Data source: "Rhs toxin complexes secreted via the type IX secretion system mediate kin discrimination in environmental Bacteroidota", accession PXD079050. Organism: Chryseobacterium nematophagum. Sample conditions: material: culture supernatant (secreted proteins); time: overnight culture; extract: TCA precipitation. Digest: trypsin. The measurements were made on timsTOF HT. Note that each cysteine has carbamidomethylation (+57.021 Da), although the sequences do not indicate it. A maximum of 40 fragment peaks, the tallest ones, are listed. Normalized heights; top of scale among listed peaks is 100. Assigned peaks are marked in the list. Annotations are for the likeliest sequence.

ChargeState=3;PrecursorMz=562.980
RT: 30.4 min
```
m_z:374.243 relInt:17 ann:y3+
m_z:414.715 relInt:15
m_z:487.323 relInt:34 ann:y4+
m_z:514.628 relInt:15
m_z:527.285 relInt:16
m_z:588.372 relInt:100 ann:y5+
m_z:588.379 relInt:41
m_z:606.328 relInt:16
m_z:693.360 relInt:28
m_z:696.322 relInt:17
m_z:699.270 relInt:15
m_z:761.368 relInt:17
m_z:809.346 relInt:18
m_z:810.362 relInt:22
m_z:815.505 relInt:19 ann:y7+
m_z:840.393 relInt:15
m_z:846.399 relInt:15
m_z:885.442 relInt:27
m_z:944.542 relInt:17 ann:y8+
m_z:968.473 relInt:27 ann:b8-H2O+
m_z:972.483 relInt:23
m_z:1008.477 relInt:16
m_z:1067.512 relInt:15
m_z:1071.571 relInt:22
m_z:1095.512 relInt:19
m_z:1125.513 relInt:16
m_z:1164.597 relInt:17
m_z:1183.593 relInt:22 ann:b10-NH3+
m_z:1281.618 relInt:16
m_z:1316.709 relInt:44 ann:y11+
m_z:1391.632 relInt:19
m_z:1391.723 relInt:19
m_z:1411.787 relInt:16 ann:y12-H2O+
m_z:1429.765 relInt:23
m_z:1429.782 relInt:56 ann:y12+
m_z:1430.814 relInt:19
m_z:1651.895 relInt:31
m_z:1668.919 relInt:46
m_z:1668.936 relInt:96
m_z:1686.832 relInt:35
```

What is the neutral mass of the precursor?
A neutral mass of 1685.918 Da follows from (m/z − 1.00728) × 3.

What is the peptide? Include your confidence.
EKLDKEENITLNLK
Estimated confidence: confident

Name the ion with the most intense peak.
The signal at m/z 588.372 is annotated y5+: the last 5 residues (TLNLK), charge 1+.

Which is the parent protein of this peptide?
Tail-specific protease (D1632_02190, A0A3M7LF46), residues 621 to 634.